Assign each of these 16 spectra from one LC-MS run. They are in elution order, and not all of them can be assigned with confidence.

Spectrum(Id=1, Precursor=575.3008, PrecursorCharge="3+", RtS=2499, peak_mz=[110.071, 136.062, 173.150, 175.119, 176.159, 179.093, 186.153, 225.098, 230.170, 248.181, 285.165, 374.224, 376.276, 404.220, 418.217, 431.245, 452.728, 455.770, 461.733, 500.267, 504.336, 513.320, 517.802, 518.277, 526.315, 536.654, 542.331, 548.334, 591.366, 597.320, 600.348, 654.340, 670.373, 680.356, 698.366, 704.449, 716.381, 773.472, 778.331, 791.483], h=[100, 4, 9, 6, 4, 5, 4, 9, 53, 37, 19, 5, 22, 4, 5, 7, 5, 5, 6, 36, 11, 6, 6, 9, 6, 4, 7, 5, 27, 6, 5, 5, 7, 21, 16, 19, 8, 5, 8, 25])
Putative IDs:
1. [+229.1629]-GSGS[+79.9663]PTHSLSQK[+229.1629] [good]
Species: Homo sapiens; Neutral mass: 1722.881 Da
Peaks accounted for: 110.071 = imm H | 230.170 = tag ion | 500.267 = b4-H3PO4 | 591.366 = y3 | 791.483 = y5 | 376.276 = y1 | 704.449 = y4 | 698.366 = b6-H3PO4 | 504.336 = y2 | 225.098 = int HS | 518.277 = b9-H3PO4++ | 778.331 = b6-H2O | 431.245 = b3 | 597.320 = b5-H3PO4 | 461.733 = b8-H3PO4++ | 418.217 = b7-H3PO4++ | 374.224 = b2 | 455.770 = y6-H2O++ | 773.472 = y5-H2O

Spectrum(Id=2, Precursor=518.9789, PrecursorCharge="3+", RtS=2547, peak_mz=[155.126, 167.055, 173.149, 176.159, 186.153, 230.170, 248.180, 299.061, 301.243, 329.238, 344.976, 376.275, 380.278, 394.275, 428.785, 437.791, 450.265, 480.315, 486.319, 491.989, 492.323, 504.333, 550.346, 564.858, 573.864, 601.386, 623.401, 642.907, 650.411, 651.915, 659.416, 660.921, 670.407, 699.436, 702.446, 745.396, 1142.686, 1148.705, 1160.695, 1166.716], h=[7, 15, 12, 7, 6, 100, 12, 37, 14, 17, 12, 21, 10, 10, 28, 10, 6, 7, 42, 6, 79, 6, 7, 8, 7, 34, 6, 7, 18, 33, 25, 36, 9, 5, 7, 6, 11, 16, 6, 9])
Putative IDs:
1. [+229.1629]-VTK[+229.1629]S[+79.9663]PQK[+229.1629] [firm]
Species: Homo sapiens; Neutral mass: 1553.915 Da
Peaks accounted for: 230.170 = tag ion | 486.319 = parent-H3PO4+++ | 601.386 = y3 | 428.785 = b4-H3PO4++ | 376.275 = y1 | 329.238 = b1 | 301.243 = a1 | 394.275 = b3++ | 670.407 = y4-H3PO4 | 564.858 = y6-H3PO4++ | 504.333 = y2

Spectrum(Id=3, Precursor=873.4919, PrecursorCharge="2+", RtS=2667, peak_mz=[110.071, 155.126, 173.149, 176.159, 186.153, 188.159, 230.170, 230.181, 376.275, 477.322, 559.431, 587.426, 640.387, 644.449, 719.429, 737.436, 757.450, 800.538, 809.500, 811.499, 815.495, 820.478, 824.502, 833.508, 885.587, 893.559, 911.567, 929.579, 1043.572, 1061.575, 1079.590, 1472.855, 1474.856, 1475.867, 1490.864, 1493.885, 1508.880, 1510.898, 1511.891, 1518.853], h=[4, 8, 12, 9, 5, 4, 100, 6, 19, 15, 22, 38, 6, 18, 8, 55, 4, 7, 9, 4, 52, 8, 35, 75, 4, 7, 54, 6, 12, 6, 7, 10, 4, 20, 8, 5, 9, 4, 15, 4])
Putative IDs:
1. [+229.1629]-K[+229.1629]GPST[+79.9663]PYTK[+229.1629] [good]
Species: Homo sapiens; Neutral mass: 1744.969 Da
Peaks accounted for: 230.170 = tag ion | 737.436 = y4 | 911.567 = b5-H3PO4 | 587.426 = b1 | 824.502 = parent-H3PO4++ | 559.431 = a1 | 376.275 = y1 | 644.449 = b2 | 477.322 = y2 | 719.429 = y4-H2O | 820.478 = y5-H3PO4 | 640.387 = y3 | 1061.575 = y8-H3PO4 | 811.499 = b4-NH3

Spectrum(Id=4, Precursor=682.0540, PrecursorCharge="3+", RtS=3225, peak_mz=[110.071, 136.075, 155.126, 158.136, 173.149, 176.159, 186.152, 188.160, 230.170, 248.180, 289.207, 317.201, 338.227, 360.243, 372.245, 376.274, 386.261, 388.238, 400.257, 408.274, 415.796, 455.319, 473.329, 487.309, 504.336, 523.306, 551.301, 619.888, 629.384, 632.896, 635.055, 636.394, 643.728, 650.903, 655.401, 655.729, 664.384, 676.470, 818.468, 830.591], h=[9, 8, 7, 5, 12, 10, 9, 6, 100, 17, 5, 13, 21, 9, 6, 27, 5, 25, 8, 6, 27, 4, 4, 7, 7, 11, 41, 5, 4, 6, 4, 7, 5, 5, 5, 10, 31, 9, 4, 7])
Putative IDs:
1. [+229.1629]-SAYLPGQTS[+79.9663]PK[+229.1629]K[+229.1629] [good]
2. [+229.1629]-SAYLPGQT[+79.9663]SPK[+229.1629]K[+229.1629] [speculative]
The doubt is over which residue is modified.
Species: Homo sapiens; Neutral mass: 2043.140 Da
Peaks accounted for for the first candidate: 230.170 = tag ion | 551.301 = b3 | 664.384 = b4 | 376.274 = y1 | 415.796 = y3++ | 388.238 = b2 | 317.201 = b1 | 523.306 = a3 | 360.243 = a2 | 136.075 = imm Y | 830.591 = y3 | 636.394 = a4 | 289.207 = a1 | 455.319 = int PK[+229.1629]

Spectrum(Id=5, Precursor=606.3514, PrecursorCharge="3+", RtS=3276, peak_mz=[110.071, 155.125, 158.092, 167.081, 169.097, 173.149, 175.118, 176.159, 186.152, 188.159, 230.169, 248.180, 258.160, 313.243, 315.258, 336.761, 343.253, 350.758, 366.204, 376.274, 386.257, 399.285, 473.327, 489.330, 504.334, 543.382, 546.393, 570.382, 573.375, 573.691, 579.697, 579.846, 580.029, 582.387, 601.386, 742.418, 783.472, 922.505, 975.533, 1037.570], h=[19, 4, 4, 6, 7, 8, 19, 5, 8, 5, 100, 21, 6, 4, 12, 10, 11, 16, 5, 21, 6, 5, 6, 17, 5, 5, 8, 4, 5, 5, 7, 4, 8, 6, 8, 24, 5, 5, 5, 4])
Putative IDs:
1. [+229.1629]-IK[+229.1629]PPT[+79.9663]PAVSNVR [firm]
Species: Homo sapiens; Neutral mass: 1816.032 Da
Peaks accounted for: 230.169 = tag ion | 742.418 = y7 | 175.118 = y1 | 489.330 = b5-H3PO4++ | 350.758 = b2++ | 315.258 = a1 | 343.253 = b1 | 573.375 = b7-H3PO4++ | 573.691 = parent-H3PO4+++ | 922.505 = y9-H3PO4 | 399.285 = b3++ | 158.092 = y1-NH3

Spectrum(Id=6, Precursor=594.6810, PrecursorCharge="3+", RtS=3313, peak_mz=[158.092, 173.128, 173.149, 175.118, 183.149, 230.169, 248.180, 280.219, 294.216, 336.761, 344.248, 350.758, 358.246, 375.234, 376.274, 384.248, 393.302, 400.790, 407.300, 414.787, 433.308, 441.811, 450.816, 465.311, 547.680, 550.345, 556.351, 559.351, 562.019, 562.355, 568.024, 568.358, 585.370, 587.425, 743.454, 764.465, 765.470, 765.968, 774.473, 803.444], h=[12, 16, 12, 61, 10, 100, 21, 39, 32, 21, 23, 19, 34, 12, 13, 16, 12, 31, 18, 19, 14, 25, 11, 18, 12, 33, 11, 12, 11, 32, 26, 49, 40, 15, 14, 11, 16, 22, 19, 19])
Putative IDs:
1. [+229.1629]-K[+229.1629]QITTS[+79.9663]PITVR [good]
2. [+229.1629]-K[+229.1629]QITT[+79.9663]SPITVR [speculative]
The doubt is over which residue is modified.
Species: Homo sapiens; Neutral mass: 1781.021 Da
Peaks accounted for for the first candidate: 230.169 = tag ion | 175.118 = y1 | 585.370 = y5 | 358.246 = b2++ | 550.345 = b6-H3PO4++ | 294.216 = b1++ | 414.787 = b3++ | 465.311 = b4++ | 587.425 = b1 | 158.092 = y1-NH3 | 375.234 = y3 | 562.019 = parent-H3PO4+++

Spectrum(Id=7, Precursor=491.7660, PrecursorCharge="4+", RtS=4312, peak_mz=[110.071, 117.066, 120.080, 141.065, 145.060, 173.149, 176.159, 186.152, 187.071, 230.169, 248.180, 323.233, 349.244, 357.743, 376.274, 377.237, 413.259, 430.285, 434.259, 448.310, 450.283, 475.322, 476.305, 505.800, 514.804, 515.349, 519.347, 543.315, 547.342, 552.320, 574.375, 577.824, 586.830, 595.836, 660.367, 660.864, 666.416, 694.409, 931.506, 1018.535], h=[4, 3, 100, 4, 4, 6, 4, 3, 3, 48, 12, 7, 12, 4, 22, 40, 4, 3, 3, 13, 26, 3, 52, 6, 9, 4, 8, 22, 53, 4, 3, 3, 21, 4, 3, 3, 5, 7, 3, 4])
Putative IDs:
1. [+229.1629]-FVAFSGEGQS[+79.9663]LRK[+229.1629] [firm]
Species: Homo sapiens; Neutral mass: 1963.035 Da
Peaks accounted for: 120.080 = imm F | 547.342 = b3 | 476.305 = b2 | 230.169 = tag ion | 377.237 = b1 | 450.283 = y6-H3PO4++ | 376.274 = y1 | 543.315 = y8-H3PO4++ | 586.830 = y9-H3PO4++ | 448.310 = a2 | 349.244 = a1 | 514.804 = y7-H3PO4++ | 519.347 = a3 | 694.409 = b4 | 323.233 = y3++ | 666.416 = a4 | 145.060 = int SG | 357.743 = y4-H3PO4++ | 515.349 = y2-NH3 | 187.071 = int GE | 117.066 = int SG-CO | 660.864 = y10-H3PO4++ 13C | 660.367 = y10-H3PO4++

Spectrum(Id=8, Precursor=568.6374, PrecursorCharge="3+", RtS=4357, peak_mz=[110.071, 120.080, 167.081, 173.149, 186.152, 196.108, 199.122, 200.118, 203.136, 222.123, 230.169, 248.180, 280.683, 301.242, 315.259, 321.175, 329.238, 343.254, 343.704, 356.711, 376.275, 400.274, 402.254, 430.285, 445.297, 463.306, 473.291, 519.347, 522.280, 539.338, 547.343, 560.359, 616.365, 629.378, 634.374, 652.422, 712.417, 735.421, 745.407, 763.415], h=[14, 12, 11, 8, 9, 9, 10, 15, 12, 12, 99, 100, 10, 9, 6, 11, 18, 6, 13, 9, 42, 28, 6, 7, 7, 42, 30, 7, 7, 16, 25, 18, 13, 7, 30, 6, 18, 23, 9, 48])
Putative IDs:
1. [+229.1629]-VAFSEITS[+79.9663]PSK[+229.1629] [good]
2. [+229.1629]-VAFSEIT[+79.9663]SPSK[+229.1629] [speculative]
The doubt is over which residue is modified.
Species: Homo sapiens; Neutral mass: 1702.890 Da
Peaks accounted for for the first candidate: 230.169 = tag ion | 763.415 = b5 | 376.275 = y1 | 463.306 = y2 | 634.374 = b4 | 400.274 = b2 | 547.343 = b3 | 735.421 = a5 | 560.359 = y3 | 329.238 = b1 | 616.365 = b4-H2O | 120.080 = imm F | 280.683 = y3++ | 745.407 = b5-H2O | 301.242 = a1 | 445.297 = y2-H2O | 629.378 = y4-H3PO4 | 519.347 = a3

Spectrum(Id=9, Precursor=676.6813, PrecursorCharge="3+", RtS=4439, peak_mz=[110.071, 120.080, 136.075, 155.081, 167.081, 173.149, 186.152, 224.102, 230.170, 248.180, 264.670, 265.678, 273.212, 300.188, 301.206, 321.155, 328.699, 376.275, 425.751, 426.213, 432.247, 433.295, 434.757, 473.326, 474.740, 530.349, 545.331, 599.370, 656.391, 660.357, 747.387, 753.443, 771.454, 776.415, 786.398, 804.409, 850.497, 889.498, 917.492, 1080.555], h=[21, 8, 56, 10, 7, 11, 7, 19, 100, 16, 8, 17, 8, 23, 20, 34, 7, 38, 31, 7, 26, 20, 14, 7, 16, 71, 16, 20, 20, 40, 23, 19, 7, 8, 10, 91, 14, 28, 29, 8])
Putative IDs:
1. [+229.1629]-AMLDSGIYPPGS[+79.9663]PGK[+229.1629] [firm]
Species: Homo sapiens; Neutral mass: 2027.022 Da
Peaks accounted for: 230.170 = tag ion | 804.409 = b6 | 530.349 = y3 | 136.075 = imm Y | 660.357 = b4 | 376.275 = y1 | 425.751 = y7-H3PO4++ | 917.492 = b7 | 889.498 = a7 | 432.247 = b2 | 300.188 = y4-H3PO4++ | 747.387 = b5 | 301.206 = b1 | 433.295 = y2 | 656.391 = y5-H3PO4 | 599.370 = y4-H3PO4 | 753.443 = y6-H3PO4 | 265.678 = y3++ | 545.331 = b3 | 474.740 = y7++ | 850.497 = y7-H3PO4 | 155.081 = int PG | 786.398 = b6-H2O | 776.415 = a6 | 273.212 = a1 | 1080.555 = b8 | 426.213 = y6++ | 328.699 = y5-H3PO4++

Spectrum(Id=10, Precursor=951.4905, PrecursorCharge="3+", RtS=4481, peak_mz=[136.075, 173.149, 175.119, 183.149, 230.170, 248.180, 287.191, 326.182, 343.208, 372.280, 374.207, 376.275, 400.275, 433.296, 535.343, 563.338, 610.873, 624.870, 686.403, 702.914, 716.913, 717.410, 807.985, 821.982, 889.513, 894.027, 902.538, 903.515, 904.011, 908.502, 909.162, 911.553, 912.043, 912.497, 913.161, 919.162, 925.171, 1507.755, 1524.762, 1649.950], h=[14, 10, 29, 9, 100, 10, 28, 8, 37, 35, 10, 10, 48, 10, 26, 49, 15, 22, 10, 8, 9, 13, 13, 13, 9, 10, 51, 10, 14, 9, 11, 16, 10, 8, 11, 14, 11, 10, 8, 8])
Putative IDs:
1. [+229.1629]-GLYPGSSK[+229.1629]PSPIYISSYSS[+79.9663]PAR [tentative]
2. [+229.1629]-GLYPGSSK[+229.1629]PSPIYISS[+79.9663]YSSPAR [speculative]
3. [+229.1629]-GLYPGSSK[+229.1629]PSPIYIS[+79.9663]SYSSPAR [speculative]
4. [+229.1629]-GLYPGSSK[+229.1629]PSPIYISSYS[+79.9663]SPAR [speculative]
The doubt is over which residue is modified.
Species: Homo sapiens; Neutral mass: 2851.450 Da
Peaks accounted for for the first candidate: 230.170 = tag ion | 563.338 = b3 | 400.275 = b2 | 343.208 = y3 | 372.280 = a2 | 175.119 = y1 | 287.191 = b1 | 535.343 = a3 | 624.870 = b8++ | 904.011 = b13++ 13C | 136.075 = imm Y | 717.410 = b5 | 821.982 = b12++ | 374.207 = int LYP | 903.515 = b13++ | 686.403 = int PGSSK[+229.1629] | 716.913 = b10++ | 326.182 = y3-NH3

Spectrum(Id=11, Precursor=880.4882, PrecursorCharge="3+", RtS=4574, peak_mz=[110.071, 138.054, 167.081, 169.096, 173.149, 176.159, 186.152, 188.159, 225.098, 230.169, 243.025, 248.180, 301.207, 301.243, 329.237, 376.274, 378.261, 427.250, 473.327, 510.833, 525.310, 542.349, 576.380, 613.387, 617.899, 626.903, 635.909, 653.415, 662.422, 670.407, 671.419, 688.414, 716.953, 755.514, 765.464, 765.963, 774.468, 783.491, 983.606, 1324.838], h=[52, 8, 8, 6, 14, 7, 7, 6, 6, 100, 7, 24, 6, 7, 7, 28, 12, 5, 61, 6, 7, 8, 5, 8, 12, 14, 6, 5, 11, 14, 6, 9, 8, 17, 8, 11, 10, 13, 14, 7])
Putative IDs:
1. [+229.1629]-VK[+229.1629]S[+79.9663]PVSLTAHSLIGAS[+79.9663]PK[+229.1629] [firm]
Species: Homo sapiens; Neutral mass: 2638.443 Da
Peaks accounted for: 230.169 = tag ion | 473.327 = y2 | 110.071 = imm H | 376.274 = y1 | 755.514 = b3-H3PO4 | 983.606 = y8-H3PO4 | 670.407 = y5-H3PO4 | 626.903 = b8-H3PO4++ | 783.491 = y6-H3PO4 | 378.261 = b3-H3PO4++ | 662.422 = b9-H3PO4++ | 774.468 = b11-H3PO4++ | 542.349 = y3-H3PO4 | 613.387 = y4-H3PO4 | 301.243 = a1 | 329.237 = b1 | 525.310 = b5++ | 225.098 = int HS | 576.380 = b7-H3PO4++ | 427.250 = b3++

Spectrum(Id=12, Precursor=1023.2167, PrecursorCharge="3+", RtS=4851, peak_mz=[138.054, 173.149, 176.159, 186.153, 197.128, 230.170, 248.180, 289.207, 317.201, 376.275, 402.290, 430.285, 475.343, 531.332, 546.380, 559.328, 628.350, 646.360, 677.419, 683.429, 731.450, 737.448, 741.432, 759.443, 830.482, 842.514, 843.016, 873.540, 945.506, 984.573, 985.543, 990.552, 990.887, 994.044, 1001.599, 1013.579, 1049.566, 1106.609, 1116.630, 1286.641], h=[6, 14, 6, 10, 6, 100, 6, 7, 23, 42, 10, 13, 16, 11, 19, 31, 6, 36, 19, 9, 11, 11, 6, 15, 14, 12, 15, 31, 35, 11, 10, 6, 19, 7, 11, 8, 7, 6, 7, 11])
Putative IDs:
1. [+229.1629]-SLESLADGGSAS[+79.9663]PIK[+229.1629]DQPVMAVK[+229.1629] [fair]
2. [+229.1629]-SLESLADGGS[+79.9663]ASPIK[+229.1629]DQPVMAVK[+229.1629] [speculative]
The doubt is over which residue is modified.
Species: Homo sapiens; Neutral mass: 3066.628 Da
Peaks accounted for for the first candidate: 230.170 = tag ion | 376.275 = y1 | 646.360 = b4 | 945.506 = b7 | 559.328 = b3 | 873.540 = y6 | 317.201 = b1 | 990.887 = parent-H3PO4+++ 13C | 546.380 = y3 | 677.419 = y4 | 475.343 = y2 | 843.016 = y11++ 13C | 759.443 = b5 | 830.482 = b6 | 430.285 = b2 | 842.514 = y11++ | 531.332 = a3 | 737.448 = y9++ | 1286.641 = b12-H3PO4 | 1001.599 = y7 | 731.450 = a5 | 984.573 = y7-NH3 | 402.290 = a2 | 683.429 = int PIK[+229.1629]D | 289.207 = a1 | 1116.630 = y8 | 990.552 = parent-H3PO4+++ | 741.432 = b5-H2O | 197.128 = int PV | 628.350 = b4-H2O

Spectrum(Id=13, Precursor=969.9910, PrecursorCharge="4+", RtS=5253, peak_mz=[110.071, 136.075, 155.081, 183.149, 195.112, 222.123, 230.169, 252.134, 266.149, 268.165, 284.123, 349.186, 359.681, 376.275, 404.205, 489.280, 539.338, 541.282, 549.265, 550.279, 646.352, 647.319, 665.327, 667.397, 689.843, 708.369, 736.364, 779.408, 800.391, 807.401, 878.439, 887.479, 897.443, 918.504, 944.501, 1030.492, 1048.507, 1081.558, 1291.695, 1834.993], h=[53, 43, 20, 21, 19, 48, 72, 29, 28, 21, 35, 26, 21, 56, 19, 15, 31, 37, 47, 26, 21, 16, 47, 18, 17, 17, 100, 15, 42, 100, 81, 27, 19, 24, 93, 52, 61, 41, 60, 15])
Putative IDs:
1. [+229.1629]-SSSSSAAAST[+79.9663]PPPGPPAPADPLGYLPLHGGYQYK[+229.1629] [fair]
2. [+229.1629]-SSSSSAAAS[+79.9663]TPPPGPPAPADPLGYLPLHGGYQYK[+229.1629] [speculative]
The doubt is over which residue is modified.
Species: Homo sapiens; Neutral mass: 3875.935 Da
Peaks accounted for for the first candidate: 807.401 = b7 | 736.364 = b6 | 944.501 = y6 | 878.439 = b8 | 230.169 = tag ion | 1048.507 = b10-H3PO4 | 1291.695 = y9 | 376.275 = y1 | 110.071 = imm H | 665.327 = b5 | 549.265 = int PPAPAD | 136.075 = imm Y | 1081.558 = y7 | 541.282 = y7++ | 284.123 = int PAD | 539.338 = y2 | 252.134 = int PPG | 266.149 = int PPA | 887.479 = y5 | 349.186 = int PPPG | 646.352 = y9++ | 268.165 = int PLG | 155.081 = int PG | 195.112 = int PP | 667.397 = y3 | 708.369 = a6 | 647.319 = b5-H2O | 1834.993 = y14 | 779.408 = a7

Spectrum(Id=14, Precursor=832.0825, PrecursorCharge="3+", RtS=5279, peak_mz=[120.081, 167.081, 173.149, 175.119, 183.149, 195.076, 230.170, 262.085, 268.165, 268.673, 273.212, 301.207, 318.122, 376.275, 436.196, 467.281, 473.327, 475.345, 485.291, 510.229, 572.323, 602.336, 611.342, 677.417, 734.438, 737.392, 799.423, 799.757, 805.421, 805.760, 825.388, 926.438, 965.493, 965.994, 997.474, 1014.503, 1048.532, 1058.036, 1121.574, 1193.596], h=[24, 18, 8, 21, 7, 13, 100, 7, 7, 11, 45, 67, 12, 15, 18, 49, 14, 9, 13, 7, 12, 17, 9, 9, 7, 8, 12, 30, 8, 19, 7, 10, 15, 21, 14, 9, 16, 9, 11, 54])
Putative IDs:
1. [+229.1629]-APS[+79.9663]PLGPTRDPVATFLETC[+57.0215]R [firm]
Species: Homo sapiens; Neutral mass: 2493.226 Da
Peaks accounted for: 230.170 = tag ion | 301.207 = b1 | 1193.596 = y10 | 467.281 = b3-H3PO4 | 273.212 = a1 | 799.757 = parent-H3PO4+++ 13C | 120.081 = imm F | 175.119 = y1 | 436.196 = y3 | 602.336 = b10-H3PO4++ | 1048.532 = y19-H3PO4++ | 997.474 = y8 | 799.423 = parent-H3PO4+++ | 318.122 = y2-NH3 | 926.438 = y7 | 677.417 = b5-H3PO4 | 262.085 = int TC[+57.0215] | 825.388 = y6 | 734.438 = b6-H3PO4 | 268.165 = int PLG

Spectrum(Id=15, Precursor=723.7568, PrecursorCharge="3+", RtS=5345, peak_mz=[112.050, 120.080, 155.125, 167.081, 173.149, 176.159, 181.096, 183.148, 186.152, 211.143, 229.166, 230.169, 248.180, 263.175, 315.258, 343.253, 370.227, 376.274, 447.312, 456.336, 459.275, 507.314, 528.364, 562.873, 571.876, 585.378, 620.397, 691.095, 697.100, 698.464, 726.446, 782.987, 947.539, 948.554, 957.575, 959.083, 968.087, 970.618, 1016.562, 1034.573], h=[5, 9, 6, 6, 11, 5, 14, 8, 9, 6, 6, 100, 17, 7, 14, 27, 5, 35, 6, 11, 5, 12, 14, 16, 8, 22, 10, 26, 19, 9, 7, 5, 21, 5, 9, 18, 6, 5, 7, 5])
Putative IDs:
1. [+229.1629]-LLELK[+229.1629]S[+79.9663]PTELMK[+229.1629] [firm]
Species: Homo sapiens; Neutral mass: 2168.249 Da
Peaks accounted for: 230.169 = tag ion | 376.274 = y1 | 343.253 = b1 | 691.095 = parent-H3PO4+++ | 585.378 = b3 | 947.539 = y6 | 562.873 = b6-H3PO4++ | 315.258 = a1 | 528.364 = b5++ | 507.314 = y2 | 456.336 = b2 | 620.397 = y3 | 698.464 = b4 | 726.446 = b9-H3PO4++ | 1016.562 = y7-H3PO4 | 782.987 = b10-H3PO4++

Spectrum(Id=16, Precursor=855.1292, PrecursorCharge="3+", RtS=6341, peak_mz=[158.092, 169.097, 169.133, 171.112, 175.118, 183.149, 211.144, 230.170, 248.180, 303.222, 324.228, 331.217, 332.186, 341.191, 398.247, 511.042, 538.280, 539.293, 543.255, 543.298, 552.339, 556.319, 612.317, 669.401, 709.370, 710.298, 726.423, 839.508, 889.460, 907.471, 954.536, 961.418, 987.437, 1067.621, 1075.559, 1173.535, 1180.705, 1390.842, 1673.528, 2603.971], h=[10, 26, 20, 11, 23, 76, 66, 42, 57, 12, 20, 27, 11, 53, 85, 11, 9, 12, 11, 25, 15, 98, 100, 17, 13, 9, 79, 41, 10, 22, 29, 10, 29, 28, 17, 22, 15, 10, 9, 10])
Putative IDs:
1. [+229.1629]-TPDS[+79.9663]PPTPAPLLLDLGIPVGQR [firm]
Species: Homo sapiens; Neutral mass: 2562.366 Da
Peaks accounted for: 612.317 = b4-H3PO4 | 556.319 = y5 | 726.423 = y7 | 183.149 = int PL-CO | 211.144 = int PL | 230.170 = tag ion | 839.508 = y8 | 987.437 = b7-H2O | 954.536 = y9 | 1067.621 = y10 | 331.217 = b1 | 169.097 = int PA | 543.298 = b3 | 175.118 = y1 | 907.471 = b7-H3PO4 | 1173.535 = b9 | 324.228 = int PLL | 1075.559 = b9-H3PO4 | 669.401 = y6 | 1180.705 = y11 | 552.339 = int PLLLD | 709.370 = b5-H3PO4 | 539.293 = y5-NH3 | 303.222 = a1 | 171.112 = int LG | 158.092 = y1-NH3 | 1390.842 = y13 | 710.298 = b4

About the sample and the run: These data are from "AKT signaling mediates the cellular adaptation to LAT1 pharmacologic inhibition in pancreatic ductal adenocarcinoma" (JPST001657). Sample organism: Homo sapiens. Protein cleavage by trypsin. Tandem mass spectra were obtained on Q Exactive.